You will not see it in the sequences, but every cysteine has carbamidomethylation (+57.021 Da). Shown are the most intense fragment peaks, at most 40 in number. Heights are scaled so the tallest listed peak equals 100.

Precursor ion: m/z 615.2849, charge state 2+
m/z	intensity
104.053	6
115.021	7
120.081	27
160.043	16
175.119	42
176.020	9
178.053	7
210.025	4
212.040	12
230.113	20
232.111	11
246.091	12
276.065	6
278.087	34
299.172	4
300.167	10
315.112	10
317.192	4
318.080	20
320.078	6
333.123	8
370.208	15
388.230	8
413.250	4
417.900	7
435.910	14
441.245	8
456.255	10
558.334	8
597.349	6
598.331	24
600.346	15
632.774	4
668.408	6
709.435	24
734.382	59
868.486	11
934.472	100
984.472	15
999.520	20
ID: MNSYPYLADR
How sure: 90%
Other possibilities: none
PTMs: none
Calculated monoisotopic mass: 1228.5547 Da
Error: +0.5 ppm
Bond coverage: 4 of 9
Species: Homo sapiens
Order not fixed by the main ion series: M1-N2, P5-D9
Fragment assignments:
104.053	6	imm(M)
115.021	7	none
120.081	27	none
160.043	16	none
175.119	42	y1
176.020	9	none
178.053	7	none
210.025	4	none
212.040	12	none
230.113	20	none
232.111	11	none
246.091	12	b2
276.065	6	none
278.087	34	none
299.172	4	none
300.167	10	none
315.112	10	b3-H2O
317.192	4	none
318.080	20	none
320.078	6	none
333.123	8	b3
370.208	15	none
388.230	8	none
413.250	4	none
417.900	7	none
435.910	14	none
441.245	8	none
456.255	10	y4-H2O
558.334	8	none
597.349	6	none
598.331	24	none
600.346	15	none
632.774	4	none
668.408	6	none
709.435	24	none
734.382	59	y6
868.486	11	none
934.472	100	none
984.472	15	y8
999.520	20	none

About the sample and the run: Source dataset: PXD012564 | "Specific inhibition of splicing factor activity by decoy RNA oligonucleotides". In terms of species, the sample is from Homo sapiens. Sample conditions: strain: HEK293; material: nuclear extract; extract: biotinylated RNA oligonucleotide pull-down. Digestion was done with trypsin. Measured on Q Exactive. Peaks come from MaxQuant's processed lists, in which most multiply charged fragments are given as 1+.